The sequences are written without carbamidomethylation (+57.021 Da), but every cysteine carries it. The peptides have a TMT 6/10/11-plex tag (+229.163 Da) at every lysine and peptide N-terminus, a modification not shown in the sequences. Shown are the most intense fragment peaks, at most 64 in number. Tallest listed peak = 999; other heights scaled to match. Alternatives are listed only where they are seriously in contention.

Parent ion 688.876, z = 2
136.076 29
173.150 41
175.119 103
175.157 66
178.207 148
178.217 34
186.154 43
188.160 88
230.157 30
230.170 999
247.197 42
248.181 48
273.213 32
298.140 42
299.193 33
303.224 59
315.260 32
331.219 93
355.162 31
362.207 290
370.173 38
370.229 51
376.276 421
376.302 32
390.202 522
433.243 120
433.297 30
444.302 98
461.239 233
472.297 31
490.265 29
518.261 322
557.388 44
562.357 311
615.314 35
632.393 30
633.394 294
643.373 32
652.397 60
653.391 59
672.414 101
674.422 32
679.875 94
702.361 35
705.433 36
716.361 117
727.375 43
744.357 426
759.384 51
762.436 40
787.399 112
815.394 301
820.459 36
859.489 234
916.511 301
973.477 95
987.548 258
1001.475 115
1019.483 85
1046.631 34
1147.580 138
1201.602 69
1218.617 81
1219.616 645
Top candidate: CAGPEAWK
ID confidence: 0.99
Also possible: n/a
Mods: only the fixed ones | Monoisotopic mass: 1375.7324 Da | Backbone bonds with an ion: 7 of 7 | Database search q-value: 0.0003 | Organism: Felis catus | Observed mass: 1375.737 Da
Fragment assignments: 230.170: intact tag, 298.140: PEA internal, 355.162: AGPE internal, 362.207: a1, 376.276: y1, 390.202: b1, 433.243: a2, 461.239: b2, 490.265: a3, 518.261: b3, 562.357: y2, 615.314: b4, 633.394: y3, 679.875: parent-H2O++, 716.361: a5, 744.357: b5, 762.436: y4, 787.399: a6, 815.394: b6, 859.489: y5, 916.511: y6, 973.477: a7, 987.548: y7, 1001.475: b7

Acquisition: Sample organism: Felis catus. enzyme=trypsin. These spectra were measured on Orbitrap Fusion Lumos.